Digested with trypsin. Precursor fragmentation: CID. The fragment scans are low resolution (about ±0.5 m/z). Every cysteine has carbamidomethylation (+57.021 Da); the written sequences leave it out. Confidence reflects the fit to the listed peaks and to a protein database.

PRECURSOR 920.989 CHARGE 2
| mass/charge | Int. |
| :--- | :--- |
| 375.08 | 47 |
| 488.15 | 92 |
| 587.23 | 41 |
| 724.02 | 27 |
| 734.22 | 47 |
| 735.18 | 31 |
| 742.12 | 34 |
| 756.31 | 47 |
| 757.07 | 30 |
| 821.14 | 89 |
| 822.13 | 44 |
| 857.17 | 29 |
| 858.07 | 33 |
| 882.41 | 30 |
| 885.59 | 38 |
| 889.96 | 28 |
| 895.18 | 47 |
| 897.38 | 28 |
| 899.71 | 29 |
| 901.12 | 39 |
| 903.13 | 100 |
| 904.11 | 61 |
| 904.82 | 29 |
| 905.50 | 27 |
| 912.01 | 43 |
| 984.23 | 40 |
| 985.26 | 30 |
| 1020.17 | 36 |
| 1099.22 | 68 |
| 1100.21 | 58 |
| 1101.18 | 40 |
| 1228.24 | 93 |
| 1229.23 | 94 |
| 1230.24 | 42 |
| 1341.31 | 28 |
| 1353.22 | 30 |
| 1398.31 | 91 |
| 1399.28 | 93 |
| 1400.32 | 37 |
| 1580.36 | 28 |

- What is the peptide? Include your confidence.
  LSEIGLEDYSFVLLSR
Conf.: secure, 99%
Competing matches: none in contention

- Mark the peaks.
  y3 at 375.08, y4 at 488.15, y5 at 587.23, b7-18 at 724.02, y6 at 734.22, b7 at 742.12, y13(2+) at 756.31, y7 at 821.14, y7 isotope at 822.13, b8 at 857.17, prec-18(2+) at 912.01, y8 at 984.23, y8 isotope at 985.26, b9 at 1020.17, y9 at 1099.22, y9 isotope at 1100.21, y10 at 1228.24, y11 at 1341.31, b12 at 1353.22, y12 at 1398.31, y12 isotope at 1399.28

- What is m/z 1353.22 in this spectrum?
  Assignment for m/z 1353.22: b12, i.e. the first 12 residues (LSEIGLEDYSFV), charge 1+.

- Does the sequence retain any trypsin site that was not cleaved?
  No site was missed.